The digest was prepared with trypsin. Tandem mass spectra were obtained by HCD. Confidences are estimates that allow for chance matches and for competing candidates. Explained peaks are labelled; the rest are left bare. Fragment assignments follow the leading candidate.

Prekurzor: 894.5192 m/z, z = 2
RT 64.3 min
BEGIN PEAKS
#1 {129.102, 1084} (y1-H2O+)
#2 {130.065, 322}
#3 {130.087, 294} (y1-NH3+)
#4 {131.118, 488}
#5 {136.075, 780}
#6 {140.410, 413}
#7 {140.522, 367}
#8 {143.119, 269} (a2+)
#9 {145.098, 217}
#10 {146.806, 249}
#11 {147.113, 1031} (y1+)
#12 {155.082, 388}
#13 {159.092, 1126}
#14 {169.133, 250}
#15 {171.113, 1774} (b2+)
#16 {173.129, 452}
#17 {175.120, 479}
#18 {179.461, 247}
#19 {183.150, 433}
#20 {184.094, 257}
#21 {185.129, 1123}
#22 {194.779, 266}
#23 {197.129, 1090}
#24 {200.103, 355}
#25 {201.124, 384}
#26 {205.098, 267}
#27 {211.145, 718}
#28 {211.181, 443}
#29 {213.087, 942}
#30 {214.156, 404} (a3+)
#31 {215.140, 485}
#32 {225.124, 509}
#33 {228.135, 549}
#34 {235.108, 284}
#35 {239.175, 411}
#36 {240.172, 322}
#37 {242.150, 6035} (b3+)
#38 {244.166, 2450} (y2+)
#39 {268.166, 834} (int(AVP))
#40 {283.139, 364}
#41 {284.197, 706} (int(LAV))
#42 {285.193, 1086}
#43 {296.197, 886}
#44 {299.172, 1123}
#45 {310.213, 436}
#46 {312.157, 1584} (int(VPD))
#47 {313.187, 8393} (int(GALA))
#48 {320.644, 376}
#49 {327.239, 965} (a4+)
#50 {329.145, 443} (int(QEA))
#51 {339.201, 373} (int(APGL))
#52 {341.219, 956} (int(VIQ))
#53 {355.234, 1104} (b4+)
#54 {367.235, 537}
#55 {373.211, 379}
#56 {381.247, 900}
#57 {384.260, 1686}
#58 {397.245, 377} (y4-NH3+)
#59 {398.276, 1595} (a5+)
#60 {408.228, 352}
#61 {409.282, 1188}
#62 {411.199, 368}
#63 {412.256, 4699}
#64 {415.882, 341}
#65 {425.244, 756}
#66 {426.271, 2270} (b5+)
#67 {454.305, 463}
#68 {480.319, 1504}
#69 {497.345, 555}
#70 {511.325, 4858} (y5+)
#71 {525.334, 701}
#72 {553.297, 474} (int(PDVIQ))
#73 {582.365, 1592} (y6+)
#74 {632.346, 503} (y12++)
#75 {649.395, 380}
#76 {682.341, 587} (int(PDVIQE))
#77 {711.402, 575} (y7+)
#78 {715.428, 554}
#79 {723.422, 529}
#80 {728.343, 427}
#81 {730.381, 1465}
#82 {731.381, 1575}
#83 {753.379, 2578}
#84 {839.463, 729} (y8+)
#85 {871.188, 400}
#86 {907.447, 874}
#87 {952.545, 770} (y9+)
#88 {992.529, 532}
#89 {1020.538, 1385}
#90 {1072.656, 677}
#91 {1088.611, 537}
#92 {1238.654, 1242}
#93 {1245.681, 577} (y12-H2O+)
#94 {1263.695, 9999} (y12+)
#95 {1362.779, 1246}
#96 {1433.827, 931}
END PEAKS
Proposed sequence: IGALAVPDVIQEAPGLPK, very strong, 99%
PTMs: none
Theoretical neutral mass: 1787.0193 Da
Precursor error: +2.5 ppm
Explained intensity: 52%
Backbone bonds with an ion: 12 of 17
Residues whose order the peaks leave open: I1-G2, P7-V9, P14-L16